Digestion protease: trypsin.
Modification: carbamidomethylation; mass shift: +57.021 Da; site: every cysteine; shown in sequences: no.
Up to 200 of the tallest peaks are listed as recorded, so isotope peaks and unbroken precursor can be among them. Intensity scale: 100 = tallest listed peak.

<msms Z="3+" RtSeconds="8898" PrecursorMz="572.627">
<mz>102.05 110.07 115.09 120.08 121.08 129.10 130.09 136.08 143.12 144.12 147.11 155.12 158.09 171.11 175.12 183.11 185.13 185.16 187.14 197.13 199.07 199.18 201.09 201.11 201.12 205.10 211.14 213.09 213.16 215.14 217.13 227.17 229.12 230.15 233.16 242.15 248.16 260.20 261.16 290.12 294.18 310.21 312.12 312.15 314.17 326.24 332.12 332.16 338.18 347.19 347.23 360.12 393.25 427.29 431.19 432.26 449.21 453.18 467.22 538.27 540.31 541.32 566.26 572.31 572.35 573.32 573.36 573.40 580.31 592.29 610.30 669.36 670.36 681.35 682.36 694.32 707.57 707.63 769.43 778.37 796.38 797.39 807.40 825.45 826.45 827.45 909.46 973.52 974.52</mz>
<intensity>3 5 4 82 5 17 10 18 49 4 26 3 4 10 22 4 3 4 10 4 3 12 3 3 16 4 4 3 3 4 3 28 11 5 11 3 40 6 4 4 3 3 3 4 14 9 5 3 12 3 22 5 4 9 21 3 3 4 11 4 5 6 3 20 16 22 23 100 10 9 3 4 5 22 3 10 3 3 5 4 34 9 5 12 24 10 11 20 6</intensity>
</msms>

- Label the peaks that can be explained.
  102.05 immonium E, 115.09 a2, 136.08 immonium Y, 158.09 y1-17, 175.12 y1, 242.15 int(IAG), 290.12 b3, 338.18 y2, 449.21 y3-18, 453.18 b4, 467.22 y3, 538.27 a5, 566.26 b5, 580.31 y4, 681.35 y5, 682.36 y5 iso1, 694.32 b7, 778.37 y6-18, 796.38 y6, 797.39 y6 iso1, 807.40 b8, 909.46 y7

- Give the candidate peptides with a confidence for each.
  AAM[+15.9949]YIAGLIDTLEYR
ID confidence: confident